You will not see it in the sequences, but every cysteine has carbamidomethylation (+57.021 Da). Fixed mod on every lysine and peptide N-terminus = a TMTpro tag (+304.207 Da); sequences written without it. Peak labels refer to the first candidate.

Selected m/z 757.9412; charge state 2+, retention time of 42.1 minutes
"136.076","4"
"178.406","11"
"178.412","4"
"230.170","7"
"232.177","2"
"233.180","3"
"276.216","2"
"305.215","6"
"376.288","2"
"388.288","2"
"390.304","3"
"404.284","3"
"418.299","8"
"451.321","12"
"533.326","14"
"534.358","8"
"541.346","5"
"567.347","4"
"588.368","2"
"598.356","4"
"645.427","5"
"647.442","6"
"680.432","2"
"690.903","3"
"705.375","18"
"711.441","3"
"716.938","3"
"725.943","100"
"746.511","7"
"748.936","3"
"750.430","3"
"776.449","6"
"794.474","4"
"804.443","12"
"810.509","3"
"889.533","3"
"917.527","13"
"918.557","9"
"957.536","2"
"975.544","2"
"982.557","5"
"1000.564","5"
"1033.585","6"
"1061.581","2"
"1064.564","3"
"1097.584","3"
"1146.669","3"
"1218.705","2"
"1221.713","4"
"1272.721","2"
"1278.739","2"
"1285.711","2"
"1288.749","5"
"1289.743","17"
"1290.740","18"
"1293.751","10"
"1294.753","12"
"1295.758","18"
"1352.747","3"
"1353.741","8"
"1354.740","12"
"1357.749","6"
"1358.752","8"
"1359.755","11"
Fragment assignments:
451.321,y1
598.356,y2
711.441,y3
810.509,y4
982.557,y6
1097.584,y7
418.299,b1
533.326,b2
705.375,b4
804.443,b5
917.527,b6
1064.564,b7
534.358,y2-CH4SO
647.442,y3-CH4SO
746.511,y4-CH4SO
918.557,y6-CH4SO
1033.585,y7-CH4SO
1000.564,b7-CH4SO
390.304,a1
776.449,a5
889.533,a6
725.943,precursor-CH4SO++
748.936,precursor-H2O++
305.215,cleaved tag
Top hit: LDGDVLM(ox)K
Conf.: very high
Modifications: oxidation on M7; Chemical formula: C54[13C]14H117N11[15N]4O20S; Monoisotopic mass: 1513.8671 Da; Precursor mass error: +0.5 ppm; Intensity explained: 54%; Backbone bonds with an ion: 6 of 7; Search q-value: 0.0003; Protein match: Protein LLP homolog (LLPH, Q9BRT6); Position in protein: 35-42; Order taken from the database: G3-D4

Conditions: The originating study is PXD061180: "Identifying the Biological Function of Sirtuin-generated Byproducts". The biological source of the sample is Homo sapiens. Sample details: strain: HCT116; material: cell lysate; extract: soluble fraction after 48-58 °C heat gradient; multiplexed treatments: water control, O-acetyl-ADP-ribose, ADP-ribose, nicotinamide, NAD, AMP (1 mM each). The proteins had been digested by trypsin. The peptide ions were fragmented by HCD; the mass spectrometer was Orbitrap Fusion Lumos.